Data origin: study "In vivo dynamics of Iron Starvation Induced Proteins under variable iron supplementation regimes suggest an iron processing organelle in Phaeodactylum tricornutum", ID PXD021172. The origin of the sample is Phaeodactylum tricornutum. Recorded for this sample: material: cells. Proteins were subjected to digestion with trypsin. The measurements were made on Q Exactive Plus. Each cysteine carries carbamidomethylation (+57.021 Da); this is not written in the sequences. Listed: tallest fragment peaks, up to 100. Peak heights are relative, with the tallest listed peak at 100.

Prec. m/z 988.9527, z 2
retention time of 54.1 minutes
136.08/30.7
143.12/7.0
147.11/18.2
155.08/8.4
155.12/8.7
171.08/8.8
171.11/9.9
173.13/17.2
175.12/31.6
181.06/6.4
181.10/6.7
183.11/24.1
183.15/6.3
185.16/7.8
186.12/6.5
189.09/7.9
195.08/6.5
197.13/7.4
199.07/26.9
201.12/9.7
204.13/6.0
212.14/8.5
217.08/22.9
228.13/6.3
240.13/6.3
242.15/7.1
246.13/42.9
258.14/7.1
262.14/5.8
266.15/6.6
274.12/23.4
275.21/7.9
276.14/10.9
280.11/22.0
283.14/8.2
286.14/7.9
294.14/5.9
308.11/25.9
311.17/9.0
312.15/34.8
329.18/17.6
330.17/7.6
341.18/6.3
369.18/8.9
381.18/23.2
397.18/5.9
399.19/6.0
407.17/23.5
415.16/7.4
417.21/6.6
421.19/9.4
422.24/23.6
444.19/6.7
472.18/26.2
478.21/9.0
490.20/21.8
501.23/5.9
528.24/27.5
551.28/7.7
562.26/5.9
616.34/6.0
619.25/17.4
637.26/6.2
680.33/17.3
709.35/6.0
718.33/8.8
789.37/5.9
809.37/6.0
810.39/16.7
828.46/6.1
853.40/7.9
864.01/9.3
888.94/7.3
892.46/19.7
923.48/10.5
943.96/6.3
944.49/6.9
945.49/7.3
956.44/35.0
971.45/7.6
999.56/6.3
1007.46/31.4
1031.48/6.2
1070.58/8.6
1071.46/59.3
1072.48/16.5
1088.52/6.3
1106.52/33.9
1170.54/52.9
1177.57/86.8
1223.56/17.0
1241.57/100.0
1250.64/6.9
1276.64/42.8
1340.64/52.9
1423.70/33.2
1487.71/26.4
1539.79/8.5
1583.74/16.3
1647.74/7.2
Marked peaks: 147.11 -> y1+ +K | 275.21 -> y2+ +K | 422.24 -> y3+ +M[Oxidation] | 551.28 -> y4+ +E | 680.33 -> y5+ +E | 809.37 -> y6+ +E | 956.44 -> y7+ +F | 1071.46 -> y8+ +D | 1170.54 -> y9+ +V | 1241.57 -> y10+ +A | 1340.64 -> y11+ +V | 1487.71 -> y12+ +F | 1647.74 -> y13+ +C | 217.08 -> b2+ +ES | 330.17 -> b3+ +L | 490.20 -> b4+ +C | 637.26 -> b5+ +F | 1007.46 -> y8-CH4SO+ | 1177.57 -> y10-CH4SO+ | 1223.56 -> y10-H2O+ | 1276.64 -> y11-CH4SO+ | 1423.70 -> y12-CH4SO+ | 1583.74 -> y13-CH4SO+ | 199.07 -> b2-H2O+ | 312.15 -> b3-H2O+ | 472.18 -> b4-H2O+ | 619.25 -> b5-H2O+ | 718.33 -> b6-H2O+ | 189.09 -> a2+ | 286.14 -> internal-AVD | 407.17 -> internal-CFV | 421.19 -> internal-LCF | 478.21 -> internal-CFVA
Potential peptides:
1) ESLCFVAVDFEEEM[Oxidation]KK (99%)
PTMs: oxidation on M14
Chemical formula: C86H133N19O30S2
Calculated monoisotopic mass: 1975.8907 Da
Explained intensity: 54%
Order not shown by the fragments: E1-S2